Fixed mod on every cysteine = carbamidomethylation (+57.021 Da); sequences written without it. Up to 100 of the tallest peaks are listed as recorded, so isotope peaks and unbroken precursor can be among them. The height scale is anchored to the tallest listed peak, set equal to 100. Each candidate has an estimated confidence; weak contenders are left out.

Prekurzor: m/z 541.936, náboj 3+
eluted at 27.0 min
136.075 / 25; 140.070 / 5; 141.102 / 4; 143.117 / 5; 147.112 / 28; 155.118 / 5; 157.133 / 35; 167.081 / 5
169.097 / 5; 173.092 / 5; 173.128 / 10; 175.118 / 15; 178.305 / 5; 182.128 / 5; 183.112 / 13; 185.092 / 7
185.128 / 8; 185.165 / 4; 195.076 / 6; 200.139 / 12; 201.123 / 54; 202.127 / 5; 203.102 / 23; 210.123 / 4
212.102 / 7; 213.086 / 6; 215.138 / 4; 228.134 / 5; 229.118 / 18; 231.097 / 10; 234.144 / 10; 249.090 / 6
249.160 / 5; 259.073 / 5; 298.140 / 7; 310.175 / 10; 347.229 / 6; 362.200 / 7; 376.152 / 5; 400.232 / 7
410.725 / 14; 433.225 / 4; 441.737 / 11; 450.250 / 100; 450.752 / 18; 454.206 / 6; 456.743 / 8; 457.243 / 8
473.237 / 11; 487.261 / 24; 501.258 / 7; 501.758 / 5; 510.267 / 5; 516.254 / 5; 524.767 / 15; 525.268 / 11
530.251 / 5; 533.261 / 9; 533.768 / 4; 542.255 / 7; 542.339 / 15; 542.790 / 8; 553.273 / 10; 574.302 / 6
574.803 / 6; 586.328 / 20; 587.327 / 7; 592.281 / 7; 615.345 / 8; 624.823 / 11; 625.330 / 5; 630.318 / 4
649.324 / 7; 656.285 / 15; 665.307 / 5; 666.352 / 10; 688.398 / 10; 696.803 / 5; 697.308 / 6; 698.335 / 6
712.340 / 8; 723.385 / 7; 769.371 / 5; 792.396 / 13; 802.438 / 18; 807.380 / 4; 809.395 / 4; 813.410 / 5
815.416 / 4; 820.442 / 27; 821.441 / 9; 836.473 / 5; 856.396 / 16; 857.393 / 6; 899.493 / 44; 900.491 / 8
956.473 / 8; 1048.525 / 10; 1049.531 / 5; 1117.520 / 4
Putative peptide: DLM(+15.99)TVNNPHVSPQR (firm)
Elemental formula: C67H110N22O23S
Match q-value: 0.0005
Order taken from the database: D1-L2, P12-Q13
Assigned peaks: 175.118 y1, 400.232 y3, 487.261 y4, 586.328 y5, 723.385 y6, 362.200 y6++, 820.442 y7, 410.725 y7++, 1048.525 y9, 524.767 y9++, 574.302 y10++, 624.823 y11++, 698.335 y12++, 229.118 b2, 376.152 b3, 802.438 y7-H2O, 516.254 y9-NH3++, 201.123 a2, 202.127 a2 iso1, 525.268 y9++ iso1, 574.803 y10++ iso1, 587.327 y5 iso1, 625.330 y11++ iso1, 821.441 y7 iso1, 1049.531 y9 iso1

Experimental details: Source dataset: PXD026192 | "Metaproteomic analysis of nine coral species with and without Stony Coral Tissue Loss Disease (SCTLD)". Sample conditions: organism: Meandrina meandrites; material: coral nubbin (tissue with skeleton). The digesting enzyme was trypsin. These spectra were measured on Orbitrap Fusion Lumos.